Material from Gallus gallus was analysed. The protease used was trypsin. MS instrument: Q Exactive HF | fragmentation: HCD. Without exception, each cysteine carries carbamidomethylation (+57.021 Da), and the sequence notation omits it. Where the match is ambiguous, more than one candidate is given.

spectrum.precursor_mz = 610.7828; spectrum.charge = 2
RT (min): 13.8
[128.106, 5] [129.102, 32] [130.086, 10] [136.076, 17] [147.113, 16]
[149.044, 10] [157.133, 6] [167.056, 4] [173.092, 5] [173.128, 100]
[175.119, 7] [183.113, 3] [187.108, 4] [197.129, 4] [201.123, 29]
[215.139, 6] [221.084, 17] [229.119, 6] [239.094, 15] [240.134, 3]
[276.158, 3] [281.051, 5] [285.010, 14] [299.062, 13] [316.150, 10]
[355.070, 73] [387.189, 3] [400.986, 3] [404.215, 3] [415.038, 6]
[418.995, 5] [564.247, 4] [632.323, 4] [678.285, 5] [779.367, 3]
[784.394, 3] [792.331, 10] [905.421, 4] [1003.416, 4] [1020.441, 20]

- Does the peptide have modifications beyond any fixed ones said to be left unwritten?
  Negative.

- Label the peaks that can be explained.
  129.102 -> y1-H2O | 130.086 -> y1-NH3 | 147.113 -> y1 | 173.128 -> a2 | 183.113 -> b2-H2O | 201.123 -> b2 | 229.119 -> int(DL) | 276.158 -> y2 | 316.150 -> b3 | 387.189 -> y3-NH3 | 404.215 -> y3 | 564.247 -> y4 | 678.285 -> y5 | 792.331 -> y6 | 905.421 -> y7 | 1003.416 -> y8-NH3 | 1020.441 -> y8

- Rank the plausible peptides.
  TVDLNNCQEK (prob. 0.99)

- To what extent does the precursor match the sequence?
  Error +0.6 ppm vs. calculated m/z 610.7824.

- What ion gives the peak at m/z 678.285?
  What appears at m/z 678.285 is y5, namely the last 5 residues (NCQEK), charge 1+.

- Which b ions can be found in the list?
  b2 and b3.